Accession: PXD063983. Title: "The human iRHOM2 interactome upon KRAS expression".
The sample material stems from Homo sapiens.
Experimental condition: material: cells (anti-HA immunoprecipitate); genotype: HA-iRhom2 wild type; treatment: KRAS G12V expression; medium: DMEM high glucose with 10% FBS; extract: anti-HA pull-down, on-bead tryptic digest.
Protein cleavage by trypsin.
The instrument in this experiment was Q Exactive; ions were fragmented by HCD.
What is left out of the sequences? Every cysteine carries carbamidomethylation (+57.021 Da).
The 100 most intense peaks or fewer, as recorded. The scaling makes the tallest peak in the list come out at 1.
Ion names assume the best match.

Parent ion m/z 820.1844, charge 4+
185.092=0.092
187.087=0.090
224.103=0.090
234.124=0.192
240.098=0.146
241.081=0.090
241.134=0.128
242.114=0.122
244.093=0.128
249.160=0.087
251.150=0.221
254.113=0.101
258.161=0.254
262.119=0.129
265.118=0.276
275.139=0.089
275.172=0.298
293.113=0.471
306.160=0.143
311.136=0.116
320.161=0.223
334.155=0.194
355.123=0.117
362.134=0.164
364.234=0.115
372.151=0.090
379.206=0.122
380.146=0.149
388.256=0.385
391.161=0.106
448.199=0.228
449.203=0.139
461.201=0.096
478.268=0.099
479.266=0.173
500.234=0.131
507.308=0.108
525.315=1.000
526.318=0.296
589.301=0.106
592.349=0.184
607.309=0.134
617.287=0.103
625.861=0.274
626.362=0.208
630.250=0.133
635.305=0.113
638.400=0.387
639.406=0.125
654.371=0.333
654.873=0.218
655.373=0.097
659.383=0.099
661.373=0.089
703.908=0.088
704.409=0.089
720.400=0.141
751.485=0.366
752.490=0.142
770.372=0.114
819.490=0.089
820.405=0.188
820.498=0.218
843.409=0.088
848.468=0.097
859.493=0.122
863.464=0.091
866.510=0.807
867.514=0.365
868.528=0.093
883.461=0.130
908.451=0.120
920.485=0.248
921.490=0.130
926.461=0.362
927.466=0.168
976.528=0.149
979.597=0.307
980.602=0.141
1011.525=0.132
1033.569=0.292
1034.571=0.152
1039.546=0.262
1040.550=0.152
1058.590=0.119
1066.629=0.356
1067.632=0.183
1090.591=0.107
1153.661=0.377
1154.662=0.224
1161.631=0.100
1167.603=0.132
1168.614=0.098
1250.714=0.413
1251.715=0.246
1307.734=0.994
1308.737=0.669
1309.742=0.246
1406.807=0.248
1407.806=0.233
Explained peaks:
m/z 275.172: y3
m/z 388.256: y4
m/z 525.315: y5
m/z 638.400: y6
m/z 751.485: y7
m/z 866.510: y8
m/z 979.597: y9
m/z 1066.629: y10
m/z 1153.661: y11
m/z 1250.714: y12
m/z 625.861: y12++
m/z 1307.734: y13
m/z 654.371: y13++
m/z 1406.807: y14
m/z 703.908: y14++
m/z 320.161: b3
m/z 635.305: b6
m/z 926.461: b8
m/z 1039.546: b9
m/z 1167.603: b10
m/z 843.409: b14++
m/z 908.451: b8-H2O
m/z 607.309: a6
m/z 185.092: internal PS
m/z 224.103: internal GPS-H2O
m/z 234.124: internal NF-CO
m/z 242.114: internal GPS
m/z 244.093: internal EN
m/z 251.150: internal IH
m/z 262.119: internal NF
m/z 265.118: internal YE-CO
m/z 293.113: internal YE
m/z 306.160: internal FW-CO
m/z 334.155: internal FW
m/z 362.134: internal YES-H2O
m/z 364.234: internal LIH
m/z 372.151: internal QEN
m/z 380.146: internal YES
m/z 391.161: internal ENF
m/z 448.199: internal NFW
m/z 478.268: internal SVKY
m/z 479.266: internal DLIH
m/z 500.234: internal PSSID
m/z 449.203: internal NFW iso1
m/z 526.318: y5 iso1
m/z 626.362: y12++ iso1
m/z 639.406: y6 iso1
m/z 654.873: y13++ iso1
m/z 655.373: y13++ iso2
m/z 704.409: y14++ iso1
m/z 752.490: y7 iso1
m/z 867.514: y8 iso1
m/z 927.466: b8 iso1
m/z 980.602: y9 iso1
m/z 1040.550: b9 iso1
m/z 1067.632: y10 iso1
m/z 1154.662: y11 iso1
m/z 1168.614: b10 iso1
m/z 1251.715: y12 iso1
m/z 1308.737: y13 iso1
m/z 1309.742: y13 iso2
m/z 1407.806: y14 iso1
Candidate sequences:
1) GVYESVKYIQQENFWVGPSSIDLIHLGAK - 0.99
Modified residues: none
Matched intensity: 76%
Cleavages seen: 18 of 28
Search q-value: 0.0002
Taxon: Homo sapiens